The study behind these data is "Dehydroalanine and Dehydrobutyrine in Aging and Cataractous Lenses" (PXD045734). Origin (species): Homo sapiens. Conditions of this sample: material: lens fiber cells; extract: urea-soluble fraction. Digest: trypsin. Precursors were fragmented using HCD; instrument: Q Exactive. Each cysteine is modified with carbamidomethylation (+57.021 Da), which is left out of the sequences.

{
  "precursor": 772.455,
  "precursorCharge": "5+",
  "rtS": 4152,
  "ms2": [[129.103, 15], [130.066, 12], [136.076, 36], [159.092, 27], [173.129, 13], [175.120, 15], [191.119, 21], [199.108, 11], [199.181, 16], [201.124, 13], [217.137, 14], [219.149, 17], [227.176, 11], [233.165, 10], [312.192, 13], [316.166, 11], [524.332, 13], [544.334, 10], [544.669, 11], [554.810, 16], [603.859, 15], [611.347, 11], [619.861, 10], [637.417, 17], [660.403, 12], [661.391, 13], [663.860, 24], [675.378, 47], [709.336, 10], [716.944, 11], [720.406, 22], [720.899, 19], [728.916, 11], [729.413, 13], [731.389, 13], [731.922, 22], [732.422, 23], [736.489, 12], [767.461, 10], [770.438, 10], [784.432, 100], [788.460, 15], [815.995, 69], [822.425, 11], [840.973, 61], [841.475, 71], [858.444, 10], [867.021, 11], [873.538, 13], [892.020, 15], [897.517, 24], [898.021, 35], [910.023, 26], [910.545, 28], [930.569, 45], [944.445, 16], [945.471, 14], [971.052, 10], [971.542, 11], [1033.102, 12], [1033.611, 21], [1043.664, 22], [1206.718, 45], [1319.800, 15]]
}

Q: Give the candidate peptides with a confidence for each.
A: AFPISHIRFWALQIIFVSTPTLIYLGHVLHIVR [90%]

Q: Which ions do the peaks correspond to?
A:
- 136.076: Imm-Y
- 159.092: Imm-W
- 173.129: int IS-CO
- 175.120: y1
- 191.119: a2
- 199.108: int TP
- 199.181: int II-CO
- 201.124: int IS
- 227.176: int II
- 312.192: int PTL
- 316.166: b3
- 524.332: y4
- 544.334: y14 3+
- 544.669: y14 3+ isotope
- 603.859: y10 2+
- 637.417: y5
- 660.403: y11 2+
- 663.860: b11 2+
- 716.944: y12 2+
- 720.406: b12 2+
- 736.489: y6
- 767.461: y13 2+
- 784.432: b13 2+
- 815.995: y14 2+
- 840.973: b14 2+
- 841.475: b14 2+ isotope
- 873.538: y7
- 897.517: b15 2+
- 898.021: b15 2+ isotope
- 930.569: y8
- 971.052: b16 2+
- 1033.102: y18 2+
- 1033.611: y18 2+ isotope
- 1206.718: y10
- 1319.800: y11

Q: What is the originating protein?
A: Gap junction alpha-3 protein (GJA3, Q9Y6H8), residues 69 to 101.

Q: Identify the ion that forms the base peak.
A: The identity of the m/z 784.432 peak is b13 2+: the first 13 residues (AFPISHIRFWALQ), charge 2+.

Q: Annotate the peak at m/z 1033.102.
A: At m/z 1033.102: y18 2+, corresponding to the last 18 residues (FVSTPTLIYLGHVLHIVR), charge 2+.

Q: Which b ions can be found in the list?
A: b3, b11, b12, b13, b14, b15 and b16.